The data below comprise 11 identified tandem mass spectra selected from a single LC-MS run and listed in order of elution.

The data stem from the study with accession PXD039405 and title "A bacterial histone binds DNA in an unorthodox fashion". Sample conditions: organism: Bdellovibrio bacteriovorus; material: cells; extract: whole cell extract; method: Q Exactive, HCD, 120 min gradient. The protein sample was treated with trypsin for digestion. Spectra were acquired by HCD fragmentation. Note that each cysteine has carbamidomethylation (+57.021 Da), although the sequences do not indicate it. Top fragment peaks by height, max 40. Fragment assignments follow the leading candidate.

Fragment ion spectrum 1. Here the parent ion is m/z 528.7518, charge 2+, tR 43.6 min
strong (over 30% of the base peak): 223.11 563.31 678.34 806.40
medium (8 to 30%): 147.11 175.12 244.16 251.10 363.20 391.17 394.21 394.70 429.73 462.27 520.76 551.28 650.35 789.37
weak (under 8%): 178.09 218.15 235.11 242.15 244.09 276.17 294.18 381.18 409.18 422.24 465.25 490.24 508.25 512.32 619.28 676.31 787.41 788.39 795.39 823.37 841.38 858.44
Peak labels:
y1 +R: 175.12
y2 +T: 276.17
y3 +S: 363.20
y4 +V: 462.27
y5 +T: 563.31
y6 +D: 678.34
y7 +Q: 806.40
b2 +SY: 251.10
y7-18: 788.39
y7-17: 789.37
y7-18(2+): 394.70
a2: 223.11
internal QD: 244.09
Putative peptide: SYQDTVSTR (firm)
Calculated monoisotopic mass: 1055.4884 Da | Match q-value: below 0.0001 | Protein's organism: Bdellovibrio bacteriovorus | Neutral mass: 1055.489 Da

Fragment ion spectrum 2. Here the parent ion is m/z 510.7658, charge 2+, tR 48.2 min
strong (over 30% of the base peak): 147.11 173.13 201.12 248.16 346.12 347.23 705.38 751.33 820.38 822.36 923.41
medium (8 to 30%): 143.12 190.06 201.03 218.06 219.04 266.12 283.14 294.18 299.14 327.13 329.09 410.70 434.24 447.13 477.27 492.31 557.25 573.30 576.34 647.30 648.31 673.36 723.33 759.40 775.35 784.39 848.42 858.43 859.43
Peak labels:
y1 +K: 147.11
b2 +HQ: 266.12
b4 +QY: 557.25
b6 +FA: 775.35
Putative peptide: HQQYFAVK (good)
Calculated monoisotopic mass: 1019.5189 Da | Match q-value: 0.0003 | Protein's organism: Bdellovibrio bacteriovorus | Neutral mass: 1019.517 Da

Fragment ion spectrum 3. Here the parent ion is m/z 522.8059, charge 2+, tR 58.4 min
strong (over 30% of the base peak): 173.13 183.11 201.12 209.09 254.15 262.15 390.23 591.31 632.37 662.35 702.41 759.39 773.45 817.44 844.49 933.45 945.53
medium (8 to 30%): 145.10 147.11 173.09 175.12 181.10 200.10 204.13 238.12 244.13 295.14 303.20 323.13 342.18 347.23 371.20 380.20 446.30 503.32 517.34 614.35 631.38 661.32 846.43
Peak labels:
y1 +K: 147.11
y2 +G: 204.13
y3 +V: 303.20
y4 +S: 390.23
y5 +L: 503.32
y6 +Q: 631.38
y7 +A: 702.41
y8 +A: 773.45
y9 +A: 844.49
y10 +T: 945.53
b2 +VT: 201.12
y6-17: 614.35
b2-18: 183.11
b3-18: 254.15
a2: 173.13
internal TA-28: 145.10
internal TA: 173.09
internal AQ: 200.10
internal TAA: 244.13
internal AAAQ: 342.18
Putative peptide: VTAAAQLSVGK (firm)
Calculated monoisotopic mass: 1043.5975 Da | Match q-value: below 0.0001 | Protein's organism: Bdellovibrio bacteriovorus | Neutral mass: 1043.597 Da
Looks chimeric with: EPGGADAVSLK (2+, m/z 522.27): y3 347.23, y4 446.30, y5 517.34, y9 817.44

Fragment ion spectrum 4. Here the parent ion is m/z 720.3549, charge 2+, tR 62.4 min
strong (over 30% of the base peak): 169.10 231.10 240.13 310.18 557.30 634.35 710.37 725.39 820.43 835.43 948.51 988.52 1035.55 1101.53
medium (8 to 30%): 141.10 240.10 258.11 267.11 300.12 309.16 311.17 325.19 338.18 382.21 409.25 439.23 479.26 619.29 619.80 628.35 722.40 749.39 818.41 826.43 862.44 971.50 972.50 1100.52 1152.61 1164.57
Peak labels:
y2 +YK: 310.18
y3 +V: 409.25
y6 +PGA: 634.35
y8 +NS: 835.43
y9 +L: 948.51
y10 +S: 1035.55
y8-17: 818.41
b3-18: 258.11
internal PGAV: 325.19
Putative peptide: SSTESLNSPGAVYK (firm)
Calculated monoisotopic mass: 1438.6940 Da | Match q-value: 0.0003 | Neutral mass: 1438.695 Da

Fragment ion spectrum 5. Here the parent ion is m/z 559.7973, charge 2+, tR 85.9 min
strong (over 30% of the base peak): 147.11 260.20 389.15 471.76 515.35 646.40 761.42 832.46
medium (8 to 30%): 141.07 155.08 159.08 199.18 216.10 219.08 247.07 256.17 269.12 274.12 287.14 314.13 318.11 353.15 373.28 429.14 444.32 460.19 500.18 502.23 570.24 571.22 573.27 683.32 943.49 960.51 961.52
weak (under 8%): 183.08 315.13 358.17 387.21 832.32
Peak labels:
y1 +K: 147.11
y2 +I: 260.20
y3 +L: 373.28
y4 +A: 444.32
y5 +A: 515.35
y6 +M: 646.40
y7 +D: 761.42
y8 +A: 832.46
y9 +Q: 960.51
b2 +AS: 159.08
b3 +Q: 287.14
b4 +A: 358.17
y9-17: 943.49
y9-18(2+): 471.76
b2-18: 141.07
b3-18: 269.12
internal SQ: 216.10
internal DM-28: 219.08
internal DM: 247.07
internal AAL: 256.17
internal MAA: 274.12
internal QAD: 315.13
internal ADM: 318.11
internal MAAL: 387.21
internal ADMA: 389.15
y9 13C: 961.52
Putative peptide: ASQADMAALIK (firm)
Calculated monoisotopic mass: 1117.5801 Da | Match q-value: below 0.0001 | Protein's organism: Bdellovibrio bacteriovorus | Neutral mass: 1117.580 Da

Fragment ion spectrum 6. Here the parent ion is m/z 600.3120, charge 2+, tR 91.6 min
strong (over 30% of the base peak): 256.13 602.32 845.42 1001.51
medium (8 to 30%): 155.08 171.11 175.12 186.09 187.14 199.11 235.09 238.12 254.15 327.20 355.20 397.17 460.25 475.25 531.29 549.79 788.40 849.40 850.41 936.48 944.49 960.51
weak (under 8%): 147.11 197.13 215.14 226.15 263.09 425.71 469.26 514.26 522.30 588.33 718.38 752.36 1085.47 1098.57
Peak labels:
y1 +R: 175.12
y4 +GID: 460.25
y5 +A: 531.29
y6 +A: 602.32
y7 +W: 788.40
y8 +G: 845.42
y9 +V: 944.49
y10 +G: 1001.51
y11 +P: 1098.57
y11(2+): 549.79
b2 +TP: 199.11
b3 +G: 256.13
b4 +V: 355.20
y5-17: 514.26
b3-18: 238.12
a2: 171.11
a4: 327.20
internal PG: 155.08
internal PGV: 254.15
Putative peptide: TPGVGWAAGIDR (firm)
Calculated monoisotopic mass: 1198.6095 Da | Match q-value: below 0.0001 | Protein's organism: Bdellovibrio bacteriovorus | Neutral mass: 1198.609 Da

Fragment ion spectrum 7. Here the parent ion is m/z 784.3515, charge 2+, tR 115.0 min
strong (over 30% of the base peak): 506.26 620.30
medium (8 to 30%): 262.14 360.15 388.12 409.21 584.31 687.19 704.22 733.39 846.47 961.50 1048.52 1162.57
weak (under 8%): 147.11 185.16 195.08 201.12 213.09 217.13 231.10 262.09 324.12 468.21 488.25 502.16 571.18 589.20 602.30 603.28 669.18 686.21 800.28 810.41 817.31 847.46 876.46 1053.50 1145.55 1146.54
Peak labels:
y1 +K: 147.11
y2 +D: 262.14
y3 +F: 409.21
y4 +P: 506.26
y5 +N: 620.30
y6 +L: 733.39
y7 +L: 846.47
y8 +D: 961.50
y9 +S: 1048.52
y10 +N: 1162.57
y4-18: 488.25
y5-18: 602.30
y5-17: 603.28
y10-17: 1145.55
b3-18: 388.12
b4-18: 502.16
b5-18: 589.20
b6-18: 704.22
b7-18: 817.31
a2: 231.10
internal M(ox)N: 262.09
internal PFD: 360.15
Putative peptide: EEM(ox)NSDLLNPFDK (firm)
Calculated monoisotopic mass: 1566.6872 Da | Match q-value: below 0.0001 | Protein's organism: Bdellovibrio bacteriovorus | Neutral mass: 1566.688 Da

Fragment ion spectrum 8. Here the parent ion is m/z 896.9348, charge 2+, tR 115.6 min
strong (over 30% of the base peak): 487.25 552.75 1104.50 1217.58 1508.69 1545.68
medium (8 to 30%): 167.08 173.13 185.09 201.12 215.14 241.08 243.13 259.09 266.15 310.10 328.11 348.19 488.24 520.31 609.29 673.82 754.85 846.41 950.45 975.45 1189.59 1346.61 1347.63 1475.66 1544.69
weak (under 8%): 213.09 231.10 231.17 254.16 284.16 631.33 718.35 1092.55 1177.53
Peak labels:
y2 +LV: 231.17
b2 +RP: 254.16
b5 +TEF: 631.33
b6 +S: 718.35
b7 +Q: 846.41
b8 +E: 975.45
b8(2+): 488.24
b9 +E: 1104.50
b9(2+): 552.75
b10 +I: 1217.58
b10(2+): 609.29
b11 +E: 1346.61
b11(2+): 673.82
b12 +E: 1475.66
b13-18: 1544.69
b13-17: 1545.68
a10: 1189.59
internal SL-28: 173.13
internal SL: 201.12
internal TE-18: 213.09
internal EI-28: 215.14
internal TE: 231.10
internal EE-18: 241.08
internal EI: 243.13
internal EE: 259.09
b11 13C: 1347.63
Putative peptide: RPTEFSQEEIEESLV (firm)
Calculated monoisotopic mass: 1791.8527 Da | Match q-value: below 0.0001 | Protein's organism: Bdellovibrio bacteriovorus | Neutral mass: 1791.855 Da

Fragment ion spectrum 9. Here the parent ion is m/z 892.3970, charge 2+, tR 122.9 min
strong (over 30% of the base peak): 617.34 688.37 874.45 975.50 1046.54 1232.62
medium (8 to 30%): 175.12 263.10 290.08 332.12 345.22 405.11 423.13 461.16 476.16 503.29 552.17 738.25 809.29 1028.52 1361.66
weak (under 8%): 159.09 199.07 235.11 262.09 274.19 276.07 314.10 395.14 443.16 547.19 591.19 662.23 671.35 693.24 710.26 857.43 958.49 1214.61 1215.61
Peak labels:
y1 +R: 175.12
y2 +V: 274.19
y3 +A: 345.22
y5 +GT: 503.29
y6 +N: 617.34
y7 +A: 688.37
y8 +W: 874.45
y9 +T: 975.50
y10 +A: 1046.54
y11 +W: 1232.62
y12 +E: 1361.66
b2 +FD: 263.10
b3 +C: 423.13
b4 +E: 552.17
b5 +W: 738.25
b6 +A: 809.29
y7-17: 671.35
y8-17: 857.43
y10-18: 1028.52
y11-18: 1214.61
a2: 235.11
a3: 395.14
a5: 710.26
internal CE-28: 262.09
internal DC: 276.07
internal CE: 290.08
internal DCE: 405.11
internal CEW: 476.16
internal CEWA: 547.19
internal DCEW: 591.19
W immonium: 159.09
y11-18 13C: 1215.61
Putative peptide: FDCEWATWANGTAVR (firm)
Calculated monoisotopic mass: 1782.7784 Da | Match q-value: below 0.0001 | Protein's organism: Bdellovibrio bacteriovorus | Neutral mass: 1782.779 Da

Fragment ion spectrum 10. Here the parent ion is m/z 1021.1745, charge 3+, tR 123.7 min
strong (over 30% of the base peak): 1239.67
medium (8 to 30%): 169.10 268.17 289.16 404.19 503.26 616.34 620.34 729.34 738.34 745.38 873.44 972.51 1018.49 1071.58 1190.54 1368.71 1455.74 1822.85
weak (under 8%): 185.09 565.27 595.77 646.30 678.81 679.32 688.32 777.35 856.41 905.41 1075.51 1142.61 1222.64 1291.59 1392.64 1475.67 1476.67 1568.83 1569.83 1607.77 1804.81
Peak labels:
y2 +NR: 289.16
y3 +D: 404.19
y4 +V: 503.26
y5 +L: 616.34
y6 +E: 745.38
y7 +Q: 873.44
y8 +V: 972.51
y9 +V: 1071.58
y10 +A: 1142.61
y11 +P: 1239.67
y11(2+): 620.34
y12 +E: 1368.71
y13 +S: 1455.74
y14 +L: 1568.83
b5: 565.27
b7 +PD: 777.35
b8 +Q: 905.41
b9 +L: 1018.49
b10 +G: 1075.51
b11 +D: 1190.54
b11(2+): 595.77
b12 +T: 1291.59
b12(2+): 646.30
b13 +T: 1392.64
b17: 1822.85
y7-17: 856.41
y11-17: 1222.64
b13-17(2+): 688.32
b14-18: 1475.67
b14-17: 1476.67
b14-18(2+): 738.34
internal PA: 169.10
internal PAV: 268.17
y14 13C: 1569.83
Putative peptide: IAENHPDQLGDTTTLSEPAVVQELVDNR (firm)
Calculated monoisotopic mass: 3060.5000 Da | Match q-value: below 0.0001 | Protein's organism: Bdellovibrio bacteriovorus | Neutral mass: 3060.502 Da

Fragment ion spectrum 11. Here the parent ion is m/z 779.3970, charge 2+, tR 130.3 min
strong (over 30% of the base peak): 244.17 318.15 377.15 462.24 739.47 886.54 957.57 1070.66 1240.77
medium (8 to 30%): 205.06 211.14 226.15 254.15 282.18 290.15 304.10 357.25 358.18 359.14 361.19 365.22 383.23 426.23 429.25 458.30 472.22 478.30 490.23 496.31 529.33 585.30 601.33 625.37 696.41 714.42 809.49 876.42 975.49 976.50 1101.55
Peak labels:
y2 +PK: 244.17
y4 +LT: 458.30
y10: 1101.55
b3 +(pyro)-QVF: 358.18
y2-18: 226.15
Putative peptide: (pyro)-QVFVDGEEVNLTPK (good)
Calculated monoisotopic mass: 1556.7722 Da | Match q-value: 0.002 | Neutral mass: 1556.779 Da